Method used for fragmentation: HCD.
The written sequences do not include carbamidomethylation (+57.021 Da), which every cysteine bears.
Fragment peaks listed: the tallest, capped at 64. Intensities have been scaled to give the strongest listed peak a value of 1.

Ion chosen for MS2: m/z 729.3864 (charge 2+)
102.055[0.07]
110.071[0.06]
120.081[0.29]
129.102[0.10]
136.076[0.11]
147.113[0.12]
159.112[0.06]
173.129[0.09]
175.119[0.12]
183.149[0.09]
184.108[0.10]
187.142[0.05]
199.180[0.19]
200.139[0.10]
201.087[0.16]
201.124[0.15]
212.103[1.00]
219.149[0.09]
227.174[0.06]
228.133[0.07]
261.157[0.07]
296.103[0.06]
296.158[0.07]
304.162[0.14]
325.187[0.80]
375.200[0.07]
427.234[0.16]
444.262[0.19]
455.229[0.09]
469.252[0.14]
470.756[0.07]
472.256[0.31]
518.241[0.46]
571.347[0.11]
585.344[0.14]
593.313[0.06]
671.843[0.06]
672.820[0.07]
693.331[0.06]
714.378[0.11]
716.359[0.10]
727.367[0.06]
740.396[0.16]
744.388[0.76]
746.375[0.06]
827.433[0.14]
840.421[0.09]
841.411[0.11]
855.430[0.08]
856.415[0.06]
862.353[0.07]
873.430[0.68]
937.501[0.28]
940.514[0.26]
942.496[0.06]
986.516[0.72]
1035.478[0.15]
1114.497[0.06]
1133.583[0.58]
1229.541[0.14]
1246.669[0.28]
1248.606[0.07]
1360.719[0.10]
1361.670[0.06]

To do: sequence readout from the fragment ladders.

Precursor neutral mass is 1456.758 Da (m/z 729.3864, charge state 2+).

y ladder, read from the C-terminal end, beginning with water plus a proton (19.018):
y1 175.119: +156.101 = R
y2 304.162: +129.043 = E
y? 744.388: +440.226 = an unresolved gap
y? 873.430: +129.042 = possibly E
y? 986.516: +113.086 = L/I
y? 1133.583: +147.067 = F
y? 1246.669: +113.086 = L/I
y? 1360.719: +114.050 = N
Delta mass, final y ion to intact peptide (MH+): 97.05 = P

The b-ion series, read from the N-terminus, with a start of 1.007 (one proton):
b2 212.103: +211.096 = a gap (could be N + P, in either order)
b3 325.187: +113.084 = L/I
b4 472.256: +147.069 = F
b5 585.344: +113.088 = L/I
b6 714.378: +129.034 = possibly E

Putting the steps together: PNLFL{129.034}{440.226}ER. This is not a full sequence. I and L are not distinguished.

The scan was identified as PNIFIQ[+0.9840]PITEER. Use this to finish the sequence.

129.034: Q[+0.9840], 129.043 by calculation
440.226: PITE, 440.227 by calculation
The peptide's calculated mass is 1456.756 Da.

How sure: 99%
Fragment annotation: y1 at 175.119, y2 at 304.162, y6 at 744.388, y7 at 873.430, y8 at 986.516, y9 at 1133.583, y10 at 1246.669, y11 at 1360.719, b2 at 212.103, b3 at 325.187, b4 at 472.256, b5 at 585.344, b6 at 714.378, y6-NH3 at 727.367, b4-NH3 at 455.229, a2 at 184.108, a4 at 444.262, NI-CO internal at 200.139, NI internal at 228.133, imm. E at 102.055, imm. F at 120.081